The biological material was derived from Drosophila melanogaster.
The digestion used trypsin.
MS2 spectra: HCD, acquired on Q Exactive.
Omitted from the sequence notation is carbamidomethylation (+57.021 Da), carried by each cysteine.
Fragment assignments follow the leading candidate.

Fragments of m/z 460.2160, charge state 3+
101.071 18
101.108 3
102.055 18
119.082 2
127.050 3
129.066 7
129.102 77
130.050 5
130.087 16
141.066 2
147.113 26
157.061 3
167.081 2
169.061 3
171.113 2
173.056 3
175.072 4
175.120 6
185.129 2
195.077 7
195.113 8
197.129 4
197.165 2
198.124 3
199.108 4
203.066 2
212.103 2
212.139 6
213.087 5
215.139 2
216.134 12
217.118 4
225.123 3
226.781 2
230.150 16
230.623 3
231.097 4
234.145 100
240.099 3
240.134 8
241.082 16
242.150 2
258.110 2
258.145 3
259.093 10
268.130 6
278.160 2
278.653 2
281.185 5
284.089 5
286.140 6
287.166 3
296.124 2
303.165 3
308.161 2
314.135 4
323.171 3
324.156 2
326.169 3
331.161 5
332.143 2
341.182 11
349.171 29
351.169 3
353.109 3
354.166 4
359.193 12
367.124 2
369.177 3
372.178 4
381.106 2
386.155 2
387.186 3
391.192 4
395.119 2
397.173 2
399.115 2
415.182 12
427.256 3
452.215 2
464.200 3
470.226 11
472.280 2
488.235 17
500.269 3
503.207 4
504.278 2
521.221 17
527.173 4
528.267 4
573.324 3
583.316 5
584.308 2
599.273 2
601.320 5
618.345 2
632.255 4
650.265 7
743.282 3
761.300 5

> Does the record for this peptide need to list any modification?
Yes - deamidation on N10.

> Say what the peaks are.
imm. Q	101.071
imm. K	101.108
imm. E	102.055
y1-H2O	129.102
y1-NH3	130.087
y1	147.113
int. GD	173.056
int. N(+0.98)S-CO	175.072
int. N(+0.98)S	203.066
b2-H2O	212.139
y2-H2O	216.134
y2-NH3	217.118
b2	230.150
int. EE-CO	231.097
y2	234.145
int. QE-H2O	240.099
int. KE-H2O	240.134
int. EE-H2O	241.082
int. LQ	242.150
int. QE	258.110
int. KE	258.145
int. EE	259.093
y3-H2O	331.161
y3-NH3	332.143
b3-H2O	341.182
y3	349.171
int. EEL-H2O	354.166
b3	359.193
int. KEE-H2O	369.177
int. EEL	372.178
int. KEE	387.186
y4	464.200
b4-H2O	470.226
b4	488.235
int. KEEL	500.269
y5-H2O	503.207
y5	521.221
a5	573.324
b5	601.320
y6-H2O	632.255
y6	650.265
y7-NH3	761.300

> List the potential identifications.
- TKEELQEGDN(+0.98)SK (0.99)

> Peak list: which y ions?
y1, y2, y3, y4, y5 and y6.

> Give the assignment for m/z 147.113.
The ion observed at m/z 147.113 is y1. It represents the last residue (K), charge 1+.